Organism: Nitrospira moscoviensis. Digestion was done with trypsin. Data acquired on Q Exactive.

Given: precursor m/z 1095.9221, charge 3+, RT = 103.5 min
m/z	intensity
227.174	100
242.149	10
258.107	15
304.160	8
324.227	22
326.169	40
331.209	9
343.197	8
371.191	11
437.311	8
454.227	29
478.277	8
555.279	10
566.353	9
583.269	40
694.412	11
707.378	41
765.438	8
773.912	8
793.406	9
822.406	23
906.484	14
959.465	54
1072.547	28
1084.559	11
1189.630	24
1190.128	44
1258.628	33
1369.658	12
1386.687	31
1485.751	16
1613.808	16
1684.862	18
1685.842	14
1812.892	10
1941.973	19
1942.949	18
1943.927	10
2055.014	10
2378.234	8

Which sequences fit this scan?
- LIVPDLQEPILIEQAQVQWIHDQTFGVR - secure, 99%

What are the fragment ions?
m/z 227.174: b2
m/z 242.149: internal LQ
m/z 258.107: internal QE
m/z 324.227: internal PIL
m/z 326.169: internal PDL
m/z 331.209: y3
m/z 371.191: internal LQE
m/z 437.311: internal PILI
m/z 454.227: internal PDLQ
m/z 478.277: y4
m/z 566.353: internal PILIE
m/z 583.269: internal PDLQE
m/z 694.412: internal PILIEQ
m/z 707.378: y6
m/z 822.406: y7
m/z 959.465: y8
m/z 1072.547: y9
m/z 1084.559: y18^2+
m/z 1189.630: y20^2+
m/z 1190.128: y20^2+ isotope
m/z 1258.628: y10
m/z 1369.658: y11-NH3
m/z 1386.687: y11
m/z 1485.751: y12
m/z 1613.808: y13
m/z 1684.862: y14
m/z 1812.892: y15
m/z 2055.014: y17
m/z 2378.234: y20

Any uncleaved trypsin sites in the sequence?
No site was missed.

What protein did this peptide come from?
PilZ domain-containing protein (NITMOv2_2282, A0A0K2GCM3), residues 71 to 98.

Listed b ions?
b2.

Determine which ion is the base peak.
m/z 227.174 is b2: the first 2 residues (LI), charge 1+.